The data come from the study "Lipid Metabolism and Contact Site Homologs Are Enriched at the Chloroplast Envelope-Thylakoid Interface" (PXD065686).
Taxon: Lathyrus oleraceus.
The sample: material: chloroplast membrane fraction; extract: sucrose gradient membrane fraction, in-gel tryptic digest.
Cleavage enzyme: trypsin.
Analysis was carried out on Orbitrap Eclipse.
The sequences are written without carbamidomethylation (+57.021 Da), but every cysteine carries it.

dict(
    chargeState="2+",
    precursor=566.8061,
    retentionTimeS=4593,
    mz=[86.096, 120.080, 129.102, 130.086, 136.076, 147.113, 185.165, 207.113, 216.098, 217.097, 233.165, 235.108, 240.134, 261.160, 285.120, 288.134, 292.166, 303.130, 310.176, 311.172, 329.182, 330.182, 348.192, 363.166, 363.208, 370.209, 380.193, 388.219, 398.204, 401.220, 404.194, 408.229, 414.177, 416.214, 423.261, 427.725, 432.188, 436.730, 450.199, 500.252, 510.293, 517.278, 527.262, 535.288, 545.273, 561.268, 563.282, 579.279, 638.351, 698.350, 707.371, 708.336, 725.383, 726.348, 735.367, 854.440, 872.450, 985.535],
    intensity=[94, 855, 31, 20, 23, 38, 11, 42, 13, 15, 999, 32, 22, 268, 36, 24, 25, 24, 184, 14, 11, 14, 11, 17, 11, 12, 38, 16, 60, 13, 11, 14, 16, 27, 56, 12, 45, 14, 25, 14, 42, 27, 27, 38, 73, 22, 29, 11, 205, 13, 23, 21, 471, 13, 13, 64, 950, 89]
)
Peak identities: 147.113 [y1 +K], 310.176 [y2 +Y], 423.261 [y3 +I], 510.293 [y4 +S], 638.351 [y6 +AG], 725.383 [y7 +S], 872.450 [y8 +F], 436.730 [y8^2], 985.535 [y9 +L], 261.160 [b2 +FL], 408.229 [b3 +F], 129.102 [y1-H2O], 130.086 [y1-NH3], 292.166 [y2-H2O], 707.371 [y7-H2O], 854.440 [y8-H2O], 427.725 [y8-H2O^2], 233.165 [a2], 207.113 [internal-FS-CO], 216.098 [internal-SAG], 217.097 [internal-FS-H2O], 235.108 [internal-FS], 303.130 [internal-SAGS], 329.182 [internal-AGSI], 330.182 [internal-LFS-H2O], 348.192 [internal-LFS], 363.166 [internal-FSAG], 86.096 [Imm-L/I], 120.080 [Imm-F], 136.076 [Imm-Y]
Ranking:
1. FLFSAGSIYK: very strong, 99%
Elemental formula: C56H81N11O14
Explained intensity: 87%
Bonds covered: 8 of 9
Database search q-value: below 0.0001
Stretches of unproven order: A5-G6